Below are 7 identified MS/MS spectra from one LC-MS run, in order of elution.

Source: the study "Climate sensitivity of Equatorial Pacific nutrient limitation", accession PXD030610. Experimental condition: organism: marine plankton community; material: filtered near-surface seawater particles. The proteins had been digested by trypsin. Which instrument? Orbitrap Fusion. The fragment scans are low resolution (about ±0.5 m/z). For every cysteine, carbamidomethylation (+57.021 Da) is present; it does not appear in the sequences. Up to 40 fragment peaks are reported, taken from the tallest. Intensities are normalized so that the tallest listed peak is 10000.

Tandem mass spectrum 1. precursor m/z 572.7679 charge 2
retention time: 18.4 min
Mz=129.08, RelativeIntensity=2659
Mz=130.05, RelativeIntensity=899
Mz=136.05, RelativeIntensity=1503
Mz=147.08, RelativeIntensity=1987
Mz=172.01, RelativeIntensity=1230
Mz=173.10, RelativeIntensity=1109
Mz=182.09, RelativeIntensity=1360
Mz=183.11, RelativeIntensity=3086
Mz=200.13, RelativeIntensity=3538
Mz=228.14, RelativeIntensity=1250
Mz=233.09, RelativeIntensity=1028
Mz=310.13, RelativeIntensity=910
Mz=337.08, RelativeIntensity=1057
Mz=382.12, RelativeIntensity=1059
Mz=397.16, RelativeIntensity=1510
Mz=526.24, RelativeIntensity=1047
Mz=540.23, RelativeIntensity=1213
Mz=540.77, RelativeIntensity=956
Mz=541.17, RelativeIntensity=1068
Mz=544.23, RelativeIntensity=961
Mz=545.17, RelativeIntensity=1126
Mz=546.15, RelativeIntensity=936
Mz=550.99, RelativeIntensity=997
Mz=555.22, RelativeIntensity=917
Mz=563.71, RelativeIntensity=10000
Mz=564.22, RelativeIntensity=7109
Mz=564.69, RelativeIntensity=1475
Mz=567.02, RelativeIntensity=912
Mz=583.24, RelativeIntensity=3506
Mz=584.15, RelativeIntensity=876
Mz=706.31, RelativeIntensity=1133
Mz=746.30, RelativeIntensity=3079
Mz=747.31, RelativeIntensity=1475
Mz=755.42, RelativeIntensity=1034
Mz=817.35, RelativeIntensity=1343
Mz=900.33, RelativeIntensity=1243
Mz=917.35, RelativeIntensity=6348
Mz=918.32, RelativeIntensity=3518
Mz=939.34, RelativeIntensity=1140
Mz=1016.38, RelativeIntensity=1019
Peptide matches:
1) QVGNYGESYK (confidence 0.99)
Mods: none; Elemental formula: C50H73N13O18; Theoretical neutral mass: 1143.5197 Da; Precursor mass error: +1.4 ppm; Explained intensity: 64%
Marked peaks:
mz,ion
129.08,y1-18
136.05,immonium Y
147.08,y1
200.13,a2
228.14,b2
310.13,y2
382.12,b4-17
397.16,y3
526.24,y4
544.23,b5-18
545.17,b5-17
563.71,p-18^2
583.24,y5
584.15,y5 13C
746.30,y6
747.31,y6 13C
817.35,b8-18
900.33,y8-17
917.35,y8
918.32,y8 13C
1016.38,y9

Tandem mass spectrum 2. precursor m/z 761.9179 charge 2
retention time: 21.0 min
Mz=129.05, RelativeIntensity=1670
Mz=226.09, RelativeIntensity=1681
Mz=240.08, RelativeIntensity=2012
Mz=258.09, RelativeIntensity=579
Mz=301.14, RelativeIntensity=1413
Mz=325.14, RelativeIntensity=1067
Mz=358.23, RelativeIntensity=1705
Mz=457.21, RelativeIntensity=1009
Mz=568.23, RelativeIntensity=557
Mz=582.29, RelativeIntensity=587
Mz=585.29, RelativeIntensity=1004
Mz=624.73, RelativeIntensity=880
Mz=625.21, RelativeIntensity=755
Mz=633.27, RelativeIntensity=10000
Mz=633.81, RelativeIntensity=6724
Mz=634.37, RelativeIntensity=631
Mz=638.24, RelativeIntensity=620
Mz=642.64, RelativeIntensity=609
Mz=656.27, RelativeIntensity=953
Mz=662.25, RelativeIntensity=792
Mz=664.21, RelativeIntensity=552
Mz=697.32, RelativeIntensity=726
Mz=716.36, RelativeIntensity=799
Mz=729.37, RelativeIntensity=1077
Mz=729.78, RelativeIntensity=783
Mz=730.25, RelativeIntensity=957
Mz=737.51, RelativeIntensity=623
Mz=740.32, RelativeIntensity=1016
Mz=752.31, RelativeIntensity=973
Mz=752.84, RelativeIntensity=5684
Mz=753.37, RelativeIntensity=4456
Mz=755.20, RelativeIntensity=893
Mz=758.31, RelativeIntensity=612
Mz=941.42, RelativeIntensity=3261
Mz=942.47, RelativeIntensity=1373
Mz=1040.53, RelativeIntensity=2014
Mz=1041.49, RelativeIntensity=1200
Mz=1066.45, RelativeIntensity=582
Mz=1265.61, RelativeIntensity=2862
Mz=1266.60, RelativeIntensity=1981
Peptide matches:
1) EKPQVGEVAQVGPGK (confidence 0.99)
Mods: none; Elemental formula: C66H111N19O22; Theoretical neutral mass: 1521.8151 Da; Precursor mass error: +4.0 ppm; Explained intensity: 65%
Marked peaks:
mz,ion
129.05,y1-18
240.08,b2-18
258.09,b2
301.14,y3
358.23,y4
457.21,y5
568.23,y6-17
582.29,b5
585.29,y6
633.27,y13^2
638.24,y7-18
656.27,y7
697.32,y14^2
737.51,y8-18
740.32,a7
752.84,p-18^2
755.20,y8
941.42,y10
942.47,y10 13C
1040.53,y11
1041.49,y11 13C
1066.45,b10
1265.61,y13
1266.60,y13 13C

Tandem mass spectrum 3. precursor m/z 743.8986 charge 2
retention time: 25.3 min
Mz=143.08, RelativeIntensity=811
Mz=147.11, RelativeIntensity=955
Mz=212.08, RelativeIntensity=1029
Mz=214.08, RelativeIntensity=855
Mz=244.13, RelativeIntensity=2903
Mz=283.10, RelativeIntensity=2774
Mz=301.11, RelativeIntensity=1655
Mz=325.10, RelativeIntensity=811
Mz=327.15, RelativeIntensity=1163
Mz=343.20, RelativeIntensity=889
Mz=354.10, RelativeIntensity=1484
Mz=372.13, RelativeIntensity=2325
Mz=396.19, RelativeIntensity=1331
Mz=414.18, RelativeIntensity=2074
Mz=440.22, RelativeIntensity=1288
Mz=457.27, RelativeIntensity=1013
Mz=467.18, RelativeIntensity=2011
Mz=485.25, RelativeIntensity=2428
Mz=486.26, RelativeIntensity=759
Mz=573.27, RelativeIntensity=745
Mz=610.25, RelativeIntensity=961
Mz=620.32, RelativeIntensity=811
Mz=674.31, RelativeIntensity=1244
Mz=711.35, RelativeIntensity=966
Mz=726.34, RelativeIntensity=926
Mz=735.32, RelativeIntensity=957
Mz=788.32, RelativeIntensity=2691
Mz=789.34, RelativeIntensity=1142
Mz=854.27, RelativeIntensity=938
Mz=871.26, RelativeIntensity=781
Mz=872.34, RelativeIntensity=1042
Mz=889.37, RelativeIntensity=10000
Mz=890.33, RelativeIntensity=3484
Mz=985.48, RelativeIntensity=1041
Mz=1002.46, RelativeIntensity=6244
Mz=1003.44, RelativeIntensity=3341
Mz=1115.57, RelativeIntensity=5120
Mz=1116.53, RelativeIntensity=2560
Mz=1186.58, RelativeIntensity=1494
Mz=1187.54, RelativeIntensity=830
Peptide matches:
1) AASAALITNTNSQPK (confidence 0.99)
Mods: none; Elemental formula: C62H107N19O23; Theoretical neutral mass: 1485.7787 Da; Precursor mass error: +2.6 ppm; Explained intensity: 83%
Marked peaks:
mz,ion
143.08,b2
147.11,y1
212.08,b3-18
244.13,y2
283.10,b4-18
301.11,b4
354.10,b5-18
372.13,b5 or y3
457.27,a6
467.18,b6-18
485.25,b6
486.26,b6 13C
573.27,y5
620.32,y12-18^2
674.31,y6
788.32,y7
789.34,y7 13C
871.26,y8-18
872.34,y8-17
889.37,y8
890.33,y8 13C
985.48,y9-17
1002.46,y9
1003.44,y9 13C
1115.57,y10
1116.53,y10 13C
1186.58,y11
1187.54,y11 13C

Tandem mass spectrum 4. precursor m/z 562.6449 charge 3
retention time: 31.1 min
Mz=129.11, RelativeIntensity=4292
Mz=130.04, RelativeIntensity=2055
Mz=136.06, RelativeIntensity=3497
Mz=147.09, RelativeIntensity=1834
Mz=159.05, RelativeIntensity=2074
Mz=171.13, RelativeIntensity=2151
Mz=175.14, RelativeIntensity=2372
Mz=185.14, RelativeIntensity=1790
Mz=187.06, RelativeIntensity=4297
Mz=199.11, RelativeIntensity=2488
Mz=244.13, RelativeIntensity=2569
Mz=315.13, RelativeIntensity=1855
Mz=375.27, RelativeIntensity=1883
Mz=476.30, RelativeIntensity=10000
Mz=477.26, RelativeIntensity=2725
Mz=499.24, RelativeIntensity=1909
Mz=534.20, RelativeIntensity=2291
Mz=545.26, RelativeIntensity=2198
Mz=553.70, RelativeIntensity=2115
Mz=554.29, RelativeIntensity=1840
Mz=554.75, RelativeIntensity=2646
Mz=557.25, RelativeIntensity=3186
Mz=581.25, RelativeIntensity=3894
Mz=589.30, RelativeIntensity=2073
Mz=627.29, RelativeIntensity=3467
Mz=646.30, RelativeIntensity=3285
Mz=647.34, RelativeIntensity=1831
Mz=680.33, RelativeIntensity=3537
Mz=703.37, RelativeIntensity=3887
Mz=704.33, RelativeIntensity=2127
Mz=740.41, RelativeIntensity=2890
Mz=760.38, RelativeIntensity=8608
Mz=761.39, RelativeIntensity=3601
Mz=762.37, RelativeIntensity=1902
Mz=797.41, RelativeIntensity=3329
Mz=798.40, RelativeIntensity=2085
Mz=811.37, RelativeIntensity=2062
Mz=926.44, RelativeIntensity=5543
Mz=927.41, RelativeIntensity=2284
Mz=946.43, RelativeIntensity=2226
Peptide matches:
1) KLEQAGLGEGGGITTVR (confidence 0.99)
Mods: none; Elemental formula: C71H124N22O25; Theoretical neutral mass: 1684.9108 Da; Precursor mass error: +1.2 ppm; Explained intensity: 55%
Marked peaks:
mz,ion
175.14,y1
375.27,y3
476.30,y4
477.26,y4 13C
499.24,b4
589.30,y5
627.29,b6
646.30,y6
647.34,y6 13C
703.37,y7
704.33,y7 13C
740.41,b7
760.38,y8
761.39,y8 13C
797.41,b8
798.40,b8 13C
926.44,b9
927.41,b9 13C
946.43,y10

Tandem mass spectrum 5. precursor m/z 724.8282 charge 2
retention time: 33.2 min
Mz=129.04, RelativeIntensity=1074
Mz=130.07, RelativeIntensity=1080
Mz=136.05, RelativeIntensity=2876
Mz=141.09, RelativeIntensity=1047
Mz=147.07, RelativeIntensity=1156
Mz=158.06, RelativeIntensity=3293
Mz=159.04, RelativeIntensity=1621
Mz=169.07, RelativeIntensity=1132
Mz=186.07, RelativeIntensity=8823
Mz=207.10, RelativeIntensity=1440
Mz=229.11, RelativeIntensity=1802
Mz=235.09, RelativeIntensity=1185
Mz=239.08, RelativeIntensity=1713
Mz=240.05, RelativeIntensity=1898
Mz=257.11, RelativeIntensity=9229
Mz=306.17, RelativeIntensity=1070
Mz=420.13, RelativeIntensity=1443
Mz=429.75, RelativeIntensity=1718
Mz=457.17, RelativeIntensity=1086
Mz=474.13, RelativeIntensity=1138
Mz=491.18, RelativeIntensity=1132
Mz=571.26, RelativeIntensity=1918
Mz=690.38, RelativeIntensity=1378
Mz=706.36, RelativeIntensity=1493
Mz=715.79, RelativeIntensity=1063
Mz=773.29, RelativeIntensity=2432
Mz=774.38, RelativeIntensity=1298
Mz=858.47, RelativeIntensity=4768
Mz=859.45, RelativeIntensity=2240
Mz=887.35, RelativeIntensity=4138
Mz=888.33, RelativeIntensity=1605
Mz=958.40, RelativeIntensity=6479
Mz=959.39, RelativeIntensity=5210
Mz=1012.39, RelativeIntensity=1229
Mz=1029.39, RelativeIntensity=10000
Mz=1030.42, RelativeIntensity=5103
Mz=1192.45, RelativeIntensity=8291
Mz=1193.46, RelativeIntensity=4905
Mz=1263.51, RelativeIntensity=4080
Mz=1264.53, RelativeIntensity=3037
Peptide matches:
1) NAAYAANSDNYFK (confidence 0.99)
Mods: none; Elemental formula: C64H89N17O22; Theoretical neutral mass: 1447.6368 Da; Precursor mass error: +3.5 ppm; Explained intensity: 80%
Marked peaks:
mz,ion
129.04,y1-18
130.07,y1-17
136.05,immonium Y
147.07,y1
158.06,a2
169.07,b2-17
186.07,b2
229.11,a3
239.08,b3-18
240.05,b3-17
257.11,b3
420.13,b4
457.17,y3
474.13,b5-17
491.18,b5
571.26,y4
715.79,p-18^2
773.29,y6
774.38,y6 13C
887.35,y7
888.33,y7 13C
958.40,y8
1012.39,y9-17
1029.39,y9
1030.42,y9 13C
1192.45,y10
1193.46,y10 13C
1263.51,y11
1264.53,y11 13C

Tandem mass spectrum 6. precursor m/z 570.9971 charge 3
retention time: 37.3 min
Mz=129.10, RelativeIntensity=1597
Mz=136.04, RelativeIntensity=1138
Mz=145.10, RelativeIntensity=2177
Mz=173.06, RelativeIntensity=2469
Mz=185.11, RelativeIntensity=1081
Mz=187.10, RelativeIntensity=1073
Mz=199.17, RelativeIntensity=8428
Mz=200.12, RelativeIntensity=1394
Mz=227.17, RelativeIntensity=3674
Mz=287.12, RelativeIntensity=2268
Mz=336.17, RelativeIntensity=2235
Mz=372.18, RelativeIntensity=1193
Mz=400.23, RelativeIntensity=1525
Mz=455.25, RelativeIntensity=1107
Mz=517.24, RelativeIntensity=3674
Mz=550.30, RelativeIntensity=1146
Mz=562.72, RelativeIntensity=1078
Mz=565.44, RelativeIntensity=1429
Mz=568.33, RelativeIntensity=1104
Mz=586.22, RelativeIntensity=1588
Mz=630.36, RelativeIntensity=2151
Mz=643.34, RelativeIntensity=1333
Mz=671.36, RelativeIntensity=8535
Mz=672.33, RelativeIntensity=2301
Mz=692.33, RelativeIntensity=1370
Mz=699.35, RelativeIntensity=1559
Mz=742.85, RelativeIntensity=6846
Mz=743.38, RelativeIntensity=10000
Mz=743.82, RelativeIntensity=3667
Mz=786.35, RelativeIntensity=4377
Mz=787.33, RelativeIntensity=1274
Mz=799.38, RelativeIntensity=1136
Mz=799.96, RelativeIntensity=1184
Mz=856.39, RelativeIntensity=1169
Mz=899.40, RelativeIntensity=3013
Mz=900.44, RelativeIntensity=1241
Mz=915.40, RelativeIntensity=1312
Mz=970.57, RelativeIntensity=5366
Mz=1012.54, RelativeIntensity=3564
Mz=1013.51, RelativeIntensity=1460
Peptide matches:
1) IITGQSVLIDPSSRPK (confidence 0.99)
Mods: none; Elemental formula: C75H131N21O24; Theoretical neutral mass: 1709.9676 Da; Precursor mass error: +1.1 ppm; Explained intensity: 55%
Marked peaks:
mz,ion
129.10,y1-18
199.17,a2
227.17,b2
336.17,y6^2
400.23,y3
671.36,y6
672.33,y6 13C
692.33,y13^2
699.35,b7
743.38,y14^2
786.35,y7
787.33,y7 13C
799.38,y15^2
899.40,y8
900.44,y8 13C
1012.54,y9
1013.51,y9 13C

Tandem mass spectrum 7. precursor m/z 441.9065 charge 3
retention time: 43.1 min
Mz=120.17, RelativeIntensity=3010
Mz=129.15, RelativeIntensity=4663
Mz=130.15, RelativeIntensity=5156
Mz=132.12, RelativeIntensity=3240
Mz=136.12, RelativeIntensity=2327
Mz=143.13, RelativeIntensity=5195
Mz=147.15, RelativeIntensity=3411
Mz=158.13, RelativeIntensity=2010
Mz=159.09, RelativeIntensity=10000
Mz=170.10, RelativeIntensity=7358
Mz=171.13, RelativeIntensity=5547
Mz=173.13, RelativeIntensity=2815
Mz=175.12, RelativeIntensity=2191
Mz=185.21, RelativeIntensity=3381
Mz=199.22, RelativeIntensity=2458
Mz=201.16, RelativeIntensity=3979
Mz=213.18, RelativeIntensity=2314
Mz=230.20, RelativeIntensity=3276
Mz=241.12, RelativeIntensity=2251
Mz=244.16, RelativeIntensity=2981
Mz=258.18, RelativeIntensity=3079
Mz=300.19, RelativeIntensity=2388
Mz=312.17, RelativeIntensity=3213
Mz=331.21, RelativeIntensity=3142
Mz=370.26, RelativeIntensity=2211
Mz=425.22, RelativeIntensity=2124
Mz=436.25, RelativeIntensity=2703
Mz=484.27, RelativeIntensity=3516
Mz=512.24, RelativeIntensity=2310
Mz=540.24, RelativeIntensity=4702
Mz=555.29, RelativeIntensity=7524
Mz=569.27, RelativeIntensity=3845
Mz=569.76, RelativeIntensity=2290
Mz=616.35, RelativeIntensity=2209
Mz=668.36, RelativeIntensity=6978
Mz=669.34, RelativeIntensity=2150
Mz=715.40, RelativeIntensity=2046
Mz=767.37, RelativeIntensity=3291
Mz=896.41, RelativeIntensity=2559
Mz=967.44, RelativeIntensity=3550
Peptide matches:
1) WAVAEVLSHSPK (confidence 0.99)
Mods: none; Elemental formula: C61H94N16O17; Theoretical neutral mass: 1322.6983 Da; Precursor mass error: -0.5 ppm; Explained intensity: 48%
Marked peaks:
mz,ion
129.15,y1-18
147.15,y1
159.09,immonium W
230.20,a2
241.12,b2-17
244.16,y2
258.18,b2
331.21,y3
436.25,p-18^3
484.27,y9^2
555.29,y5
569.27,y11^2
668.36,y6
669.34,y6 13C
767.37,y7
896.41,y8
967.44,y9